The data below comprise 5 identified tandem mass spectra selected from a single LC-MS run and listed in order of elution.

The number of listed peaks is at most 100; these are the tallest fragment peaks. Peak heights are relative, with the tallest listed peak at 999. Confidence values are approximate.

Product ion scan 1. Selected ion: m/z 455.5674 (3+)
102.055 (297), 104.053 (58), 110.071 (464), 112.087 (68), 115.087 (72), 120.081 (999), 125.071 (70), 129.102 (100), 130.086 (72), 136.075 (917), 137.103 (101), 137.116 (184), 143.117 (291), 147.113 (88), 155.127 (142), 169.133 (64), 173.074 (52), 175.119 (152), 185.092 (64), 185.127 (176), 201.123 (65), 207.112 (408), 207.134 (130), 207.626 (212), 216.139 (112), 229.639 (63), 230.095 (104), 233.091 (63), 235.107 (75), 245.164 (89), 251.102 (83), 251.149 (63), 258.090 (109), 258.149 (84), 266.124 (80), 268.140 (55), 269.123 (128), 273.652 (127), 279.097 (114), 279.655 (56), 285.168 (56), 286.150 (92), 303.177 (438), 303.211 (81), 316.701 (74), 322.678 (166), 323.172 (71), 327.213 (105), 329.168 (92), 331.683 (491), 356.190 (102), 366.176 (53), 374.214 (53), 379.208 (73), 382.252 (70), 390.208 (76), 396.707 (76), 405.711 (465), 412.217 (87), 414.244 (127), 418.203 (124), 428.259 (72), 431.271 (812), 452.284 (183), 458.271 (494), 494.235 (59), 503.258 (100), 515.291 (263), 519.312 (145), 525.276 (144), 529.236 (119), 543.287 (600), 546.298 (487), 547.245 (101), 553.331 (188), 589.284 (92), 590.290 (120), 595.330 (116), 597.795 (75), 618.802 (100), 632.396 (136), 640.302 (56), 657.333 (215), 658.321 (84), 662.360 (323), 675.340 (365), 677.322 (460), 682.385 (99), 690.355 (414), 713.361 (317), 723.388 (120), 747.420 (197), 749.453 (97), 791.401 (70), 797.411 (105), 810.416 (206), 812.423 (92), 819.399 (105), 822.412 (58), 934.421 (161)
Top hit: GIRESFEDQRK - almost certain
Identified fragments:
102.055	imm E
112.087	imm R-NH3
120.081	imm F
129.102	y1-H2O+
130.086	y1-NH3+
143.117	a2+
147.113	y1+
207.626	y3-NH3++
216.139	y3++
273.652	y4++
303.211	y2+
327.213	b3+
329.168	y5-H2O++
414.244	y3-NH3+
431.271	y3+
515.291	a5+
525.276	b5-H2O+
529.236	int. EDQR
543.287	b5+
546.298	y4+
589.284	y9-NH3++
597.795	y9++
657.333	y5-H2O+
662.360	a6+
675.340	y5+
690.355	b6+
791.401	a7+
819.399	b7+
822.412	y6+
934.421	b8+

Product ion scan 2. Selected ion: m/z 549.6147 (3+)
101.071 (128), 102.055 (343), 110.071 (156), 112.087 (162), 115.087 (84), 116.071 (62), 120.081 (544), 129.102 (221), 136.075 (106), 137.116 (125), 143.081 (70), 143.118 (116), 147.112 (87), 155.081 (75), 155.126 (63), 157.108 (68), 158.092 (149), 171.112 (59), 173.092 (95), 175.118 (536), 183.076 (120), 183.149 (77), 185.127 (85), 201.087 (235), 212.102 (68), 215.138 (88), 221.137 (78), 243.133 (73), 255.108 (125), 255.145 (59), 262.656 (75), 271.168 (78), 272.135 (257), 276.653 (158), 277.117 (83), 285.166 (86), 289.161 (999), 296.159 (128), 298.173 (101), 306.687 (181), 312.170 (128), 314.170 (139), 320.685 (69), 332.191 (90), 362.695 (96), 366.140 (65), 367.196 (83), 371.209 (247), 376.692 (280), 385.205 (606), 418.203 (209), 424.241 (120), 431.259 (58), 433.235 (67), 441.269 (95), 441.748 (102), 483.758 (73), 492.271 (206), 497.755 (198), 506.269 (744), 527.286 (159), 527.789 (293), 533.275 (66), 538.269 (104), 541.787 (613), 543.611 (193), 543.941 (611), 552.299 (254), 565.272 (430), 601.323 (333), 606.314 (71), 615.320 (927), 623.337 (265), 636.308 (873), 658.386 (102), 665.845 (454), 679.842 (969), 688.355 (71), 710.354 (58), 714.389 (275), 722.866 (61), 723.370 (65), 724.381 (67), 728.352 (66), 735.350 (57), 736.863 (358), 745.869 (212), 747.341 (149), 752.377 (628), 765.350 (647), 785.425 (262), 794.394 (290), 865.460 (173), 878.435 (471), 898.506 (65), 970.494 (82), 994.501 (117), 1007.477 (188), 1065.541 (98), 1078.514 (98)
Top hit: RRQQAELEAFENR - almost certain
Identified fragments:
101.071	imm Q
102.055	imm E
112.087	imm R-NH3
120.081	imm F
157.108	b2++
158.092	y1-NH3+
173.092	int. AE-CO
175.118	y1+
183.076	int. AE-H2O
201.087	int. AE
215.138	int. EL-CO
221.137	b3++
243.133	int. EL
272.135	y2-NH3+
276.653	b4-NH3++
277.117	int. FE
285.166	b4++
289.161	y2+
296.159	int. AEL-H2O
312.170	b5-NH3++
314.170	int. AEL
320.685	b5++
376.692	b6-NH3++
385.205	b6++
418.203	y3+
424.241	b3-NH3+
433.235	b7-NH3++
441.269	b3+
441.748	b7++
497.755	b8-NH3++
506.269	b8++
533.275	b9-NH3++
541.787	b9++
543.611	prec-H2O+++
543.941	prec-NH3+++
552.299	b4-NH3+
565.272	y4+
606.314	b10-H2O++
615.320	b10++
623.337	b5-NH3+
636.308	y5+
679.842	b11++
728.352	b12-NH3++
736.863	b12++
745.869	y12++
747.341	y6-H2O+
752.377	b6-NH3+
765.350	y6+
865.460	b7-NH3+
878.435	y7+
994.501	b8-NH3+
1007.477	y8+
1065.541	b9-NH3+
1078.514	y9+

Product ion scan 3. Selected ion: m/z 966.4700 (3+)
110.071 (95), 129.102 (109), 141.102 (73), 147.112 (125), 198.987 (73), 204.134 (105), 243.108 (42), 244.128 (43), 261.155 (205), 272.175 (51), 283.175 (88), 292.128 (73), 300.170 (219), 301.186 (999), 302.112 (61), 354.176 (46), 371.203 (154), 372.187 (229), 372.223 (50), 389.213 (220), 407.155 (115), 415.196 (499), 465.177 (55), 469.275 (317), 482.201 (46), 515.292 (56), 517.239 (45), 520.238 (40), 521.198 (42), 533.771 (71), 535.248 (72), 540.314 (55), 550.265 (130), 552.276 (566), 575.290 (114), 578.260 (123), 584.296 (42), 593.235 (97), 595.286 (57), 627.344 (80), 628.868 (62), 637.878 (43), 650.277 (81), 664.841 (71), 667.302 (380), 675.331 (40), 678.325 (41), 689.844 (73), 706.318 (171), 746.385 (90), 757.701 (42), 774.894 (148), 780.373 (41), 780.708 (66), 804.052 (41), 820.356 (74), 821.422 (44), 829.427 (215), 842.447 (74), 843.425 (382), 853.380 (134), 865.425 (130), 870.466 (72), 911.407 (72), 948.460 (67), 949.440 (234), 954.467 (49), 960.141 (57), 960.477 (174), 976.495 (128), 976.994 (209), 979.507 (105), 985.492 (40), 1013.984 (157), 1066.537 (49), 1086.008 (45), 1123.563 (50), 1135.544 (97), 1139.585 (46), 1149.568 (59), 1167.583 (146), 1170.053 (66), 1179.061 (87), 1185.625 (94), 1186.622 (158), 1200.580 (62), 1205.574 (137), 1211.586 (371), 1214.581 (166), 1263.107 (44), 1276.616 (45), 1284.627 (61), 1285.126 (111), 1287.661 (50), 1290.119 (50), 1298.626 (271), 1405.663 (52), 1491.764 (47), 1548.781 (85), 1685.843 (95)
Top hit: LRAQASGSAHSTPNLGHPEDSGVSAPAPGK via the M+1 peak - highly likely
Identified fragments:
110.071	imm H
129.102	y1-H2O+
147.112	y1+
204.134	y2+
244.128	int. SGV
283.175	y3-H2O+
301.186	y3+
372.223	y4+
469.275	y5+
533.771	b11++
540.314	y6+
575.290	b12-H2O++
584.296	b12++
627.344	y7+
689.844	b14++
746.385	b15++
774.894	b16++
842.447	b9+
843.425	b17++
865.425	y18++
870.466	y10+
960.141	prec-H2O+++
960.477	prec-NH3+++
979.507	b10+
985.492	y11+
1013.984	b20++
1066.537	b11+
1086.008	b22++
1135.544	b23++
1139.585	a12+
1149.568	b12-H2O+
1167.583	b12+
1170.053	b24-H2O++
1179.061	b24++
1205.574	b25-H2O++
1211.586	y13+
1214.581	b25++
1263.107	b26++
1290.119	b27-NH3++
1298.626	b27++
1405.663	y15+
1491.764	b15+
1548.781	b16+
1685.843	b17+

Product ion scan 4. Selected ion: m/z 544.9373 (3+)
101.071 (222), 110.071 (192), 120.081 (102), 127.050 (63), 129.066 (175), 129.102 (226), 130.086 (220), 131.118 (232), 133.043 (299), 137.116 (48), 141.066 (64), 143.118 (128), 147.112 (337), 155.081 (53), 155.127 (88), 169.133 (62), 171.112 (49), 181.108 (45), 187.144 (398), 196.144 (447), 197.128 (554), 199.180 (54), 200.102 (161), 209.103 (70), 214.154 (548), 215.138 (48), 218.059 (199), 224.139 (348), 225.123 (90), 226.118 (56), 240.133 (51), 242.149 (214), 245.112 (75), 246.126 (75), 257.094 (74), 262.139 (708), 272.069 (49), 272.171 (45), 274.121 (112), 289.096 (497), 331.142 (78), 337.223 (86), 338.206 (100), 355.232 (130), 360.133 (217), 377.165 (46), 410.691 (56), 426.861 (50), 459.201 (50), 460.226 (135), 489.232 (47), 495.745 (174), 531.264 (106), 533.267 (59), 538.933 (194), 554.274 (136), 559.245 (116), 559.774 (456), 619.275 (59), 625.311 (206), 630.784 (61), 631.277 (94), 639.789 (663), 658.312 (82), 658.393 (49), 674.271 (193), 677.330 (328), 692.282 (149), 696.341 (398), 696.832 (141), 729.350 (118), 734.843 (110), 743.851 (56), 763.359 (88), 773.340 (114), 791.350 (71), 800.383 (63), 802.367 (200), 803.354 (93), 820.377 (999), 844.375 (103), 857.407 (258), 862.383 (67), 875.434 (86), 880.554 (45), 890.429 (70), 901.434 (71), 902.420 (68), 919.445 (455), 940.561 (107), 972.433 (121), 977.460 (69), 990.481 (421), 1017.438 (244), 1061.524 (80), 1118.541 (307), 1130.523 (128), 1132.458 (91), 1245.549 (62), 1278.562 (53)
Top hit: QLLC(+57.02)GAAVGTREDDK - almost certain
Identified fragments:
101.071	a1+
129.066	int. GA
129.102	y1-H2O+
130.086	y1-NH3+
133.043	imm C(cam)
143.118	int. AV-CO
147.112	y1+
171.112	int. AV
200.102	int. GAA
214.154	a2+
218.059	int. C(+57.02)G
224.139	b2-H2O+
225.123	b2-NH3+
242.149	b2+
245.112	y2-NH3+
246.126	int. LC(+57.02)-CO
262.139	y2+
274.121	int. LC(+57.02)
289.096	int. C(+57.02)GA
331.142	int. LC(+57.02)G
337.223	b3-H2O+
338.206	b3-NH3+
355.232	b3+
360.133	int. C(+57.02)GAA
377.165	y3+
410.691	y7++
426.861	y12+++
460.226	y8++
495.745	y9++
531.264	y10++
538.933	prec-H2O+++
554.274	b5-H2O+
559.774	y11++
625.311	b6-H2O+
630.784	y12-H2O++
631.277	y12-NH3++
639.789	y12++
677.330	b13-H2O++
734.843	b14-H2O++
743.851	b14++
763.359	y6+
802.367	y7-H2O+
803.354	y7-NH3+
820.377	y7+
901.434	y8-H2O+
902.420	y8-NH3+
919.445	y8+
990.481	y9+
1061.524	y10+
1118.541	y11+
1278.562	y12+

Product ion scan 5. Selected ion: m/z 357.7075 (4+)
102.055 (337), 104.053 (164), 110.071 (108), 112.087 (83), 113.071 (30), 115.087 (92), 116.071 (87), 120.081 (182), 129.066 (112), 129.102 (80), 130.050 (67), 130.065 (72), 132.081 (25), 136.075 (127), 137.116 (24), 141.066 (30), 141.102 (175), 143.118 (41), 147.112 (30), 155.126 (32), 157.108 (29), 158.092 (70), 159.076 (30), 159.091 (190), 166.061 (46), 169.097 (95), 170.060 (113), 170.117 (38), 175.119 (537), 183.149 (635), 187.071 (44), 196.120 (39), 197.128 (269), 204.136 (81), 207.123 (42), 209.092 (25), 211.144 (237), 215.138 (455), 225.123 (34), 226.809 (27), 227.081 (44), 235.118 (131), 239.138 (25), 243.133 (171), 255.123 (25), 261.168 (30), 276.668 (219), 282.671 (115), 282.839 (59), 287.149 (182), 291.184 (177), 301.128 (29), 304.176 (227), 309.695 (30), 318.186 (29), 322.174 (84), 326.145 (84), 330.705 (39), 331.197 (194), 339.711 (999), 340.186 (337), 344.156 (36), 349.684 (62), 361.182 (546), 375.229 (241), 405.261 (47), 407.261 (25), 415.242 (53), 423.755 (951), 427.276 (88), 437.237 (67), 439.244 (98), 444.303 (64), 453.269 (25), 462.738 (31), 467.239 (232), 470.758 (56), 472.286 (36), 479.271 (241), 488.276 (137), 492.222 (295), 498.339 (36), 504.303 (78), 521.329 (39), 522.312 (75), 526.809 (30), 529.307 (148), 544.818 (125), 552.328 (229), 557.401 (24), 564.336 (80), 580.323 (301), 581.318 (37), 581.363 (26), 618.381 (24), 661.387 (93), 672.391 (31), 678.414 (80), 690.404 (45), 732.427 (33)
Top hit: EIPIEPAPHLRR - almost certain
Identified fragments:
102.055	a1+
110.071	imm H
112.087	imm R-NH3
141.102	int. PA-CO
157.108	y1-H2O+
158.092	y1-NH3+
169.097	int. PA
175.119	y1+
183.149	int. IP-CO
207.123	int. PH-CO
211.144	int. IP
215.138	a2+
225.123	b2-H2O+
226.809	y5+++
235.118	int. PH
243.133	b2+
282.671	y4-NH3++
282.839	y7+++
291.184	y4++
322.174	b3-H2O+
331.197	y5-NH3++
339.711	y5++
340.186	b3+
375.229	y6++
415.242	y7-NH3++
423.755	y7++
427.276	y3-NH3+
437.237	int. PIEP
444.303	y3+
453.269	b4+
479.271	y8-H2O++
488.276	y8++
504.303	int. PHLR
544.818	y9++
564.336	y4-NH3+
581.363	y4+
661.387	y5-NH3+
672.391	int. PAPHLR
678.414	y5+
732.427	y6-NH3+
Apparently also in the isolation window: FRYLMGER, charge 3, m/z 357.85; its peaks: b2+ 304.176, y3+ 361.182, b3+ 467.239, y4+ 492.222, b4+ 580.323

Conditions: Organism(s): Homo sapiens. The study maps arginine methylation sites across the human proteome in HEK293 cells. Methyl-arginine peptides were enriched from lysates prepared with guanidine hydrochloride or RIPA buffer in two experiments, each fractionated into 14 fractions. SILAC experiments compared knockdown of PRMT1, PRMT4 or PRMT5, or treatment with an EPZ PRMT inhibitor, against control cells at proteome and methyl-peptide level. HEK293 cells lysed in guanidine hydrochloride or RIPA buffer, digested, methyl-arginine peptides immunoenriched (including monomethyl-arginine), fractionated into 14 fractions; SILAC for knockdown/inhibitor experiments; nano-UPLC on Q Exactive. Sample details: strain: HEK293; material: cells; extract: total proteome; method: SILAC labelling; fraction: 01. Protease used: trypsin. These are HCD spectra.